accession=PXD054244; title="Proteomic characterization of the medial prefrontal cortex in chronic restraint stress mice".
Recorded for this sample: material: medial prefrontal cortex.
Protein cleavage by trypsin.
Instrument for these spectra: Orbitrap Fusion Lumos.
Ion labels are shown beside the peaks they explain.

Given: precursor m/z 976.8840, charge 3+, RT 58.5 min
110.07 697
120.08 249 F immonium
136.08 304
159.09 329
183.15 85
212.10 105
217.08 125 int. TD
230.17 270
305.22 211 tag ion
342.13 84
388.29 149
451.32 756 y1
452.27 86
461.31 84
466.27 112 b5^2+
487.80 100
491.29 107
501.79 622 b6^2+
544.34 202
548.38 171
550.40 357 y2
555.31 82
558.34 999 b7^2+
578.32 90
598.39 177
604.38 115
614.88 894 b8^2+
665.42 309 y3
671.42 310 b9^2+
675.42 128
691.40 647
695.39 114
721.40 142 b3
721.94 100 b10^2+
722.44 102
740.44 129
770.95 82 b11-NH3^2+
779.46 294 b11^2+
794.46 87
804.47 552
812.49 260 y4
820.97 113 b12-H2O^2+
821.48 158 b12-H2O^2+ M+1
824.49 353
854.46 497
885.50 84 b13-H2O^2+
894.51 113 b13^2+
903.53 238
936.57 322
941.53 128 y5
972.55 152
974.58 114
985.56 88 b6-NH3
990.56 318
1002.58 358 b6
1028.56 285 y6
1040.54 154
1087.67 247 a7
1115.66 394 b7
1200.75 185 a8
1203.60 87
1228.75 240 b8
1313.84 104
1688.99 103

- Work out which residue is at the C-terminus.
  Lysine, written K.

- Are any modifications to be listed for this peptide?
  Yes. To be listed: a TMTpro tag on the N-terminus and a TMTpro tag on K20.

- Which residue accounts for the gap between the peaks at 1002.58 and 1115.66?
  It works out to 113.08, which fits leucine or isoleucine (L/I) (residue mass 113.08).

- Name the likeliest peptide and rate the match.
  (+304.21)-RMEPIAIIITDTEISEFDVK(+304.21) (0.99)

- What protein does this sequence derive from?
  A-kinase anchor protein 5 (Akap5, D3YVF0), residues 652 to 671.

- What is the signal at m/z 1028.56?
  m/z 1028.56 is assigned as y6, that is, the last 6 residues (SEFDVK), charge 1+.

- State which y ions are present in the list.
  y1, y2, y3, y4, y5 and y6.

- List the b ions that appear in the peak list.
  b3, b5, b6, b7, b8, b9, b10, b11 and b13.